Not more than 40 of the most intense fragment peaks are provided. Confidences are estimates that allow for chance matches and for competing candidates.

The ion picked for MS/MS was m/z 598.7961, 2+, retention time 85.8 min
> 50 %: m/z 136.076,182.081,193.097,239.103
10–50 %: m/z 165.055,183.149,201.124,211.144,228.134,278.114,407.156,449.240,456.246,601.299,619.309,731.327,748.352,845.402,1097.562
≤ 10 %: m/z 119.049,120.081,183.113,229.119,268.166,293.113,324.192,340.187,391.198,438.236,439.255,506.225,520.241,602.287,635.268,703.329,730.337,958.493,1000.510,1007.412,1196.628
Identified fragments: 182.081 y1+ +Y | 239.103 y2+ +G | 449.240 y4+ +PI | 229.119 b2+ +EV | 456.246 b4+ +IN | 619.309 b5+ +Y | 748.352 b6+ +E | 845.402 b7+ +P | 958.493 b8+ +I | 324.192 b3-H2O+ | 438.236 b4-H2O+ | 601.299 b5-H2O+ | 602.287 b5-NH3+ | 730.337 b6-H2O+ | 731.327 b6-NH3+ | 201.124 a2+ | 183.149 int(PI-CO) | 211.144 int(PI) | 228.134 int(IN) | 268.166 int(PIG) | 278.114 int(NY) | 293.113 int(YE) | 340.187 int(EPI) | 391.198 int(INY) | 407.156 int(NYE) | 520.241 int(INYE) | 136.076 immonium Y
Rank 1: EVINYEPIGY
Reliability: near certain, 99%
Molecular formula: C56H81N11O18
Mass error: +1.3 ppm
Bonds covered: 7 of 9
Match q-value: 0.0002
Protein: Myosin light chain kinase, smooth muscle (MYLK, Q15746)
Residues the ladder does not order: E1-V2, I3-N4

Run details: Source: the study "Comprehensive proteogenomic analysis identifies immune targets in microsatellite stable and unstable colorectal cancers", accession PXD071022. Species: Homo sapiens. The sample: material: primary tumor tissue (colon); clinical group: colorectal adenocarcinoma; extract: HLA class I peptides (W6/32 immunoprecipitation). No enzymatic digestion preceded the measurement of these peptides. MS instrument: Orbitrap Ascend.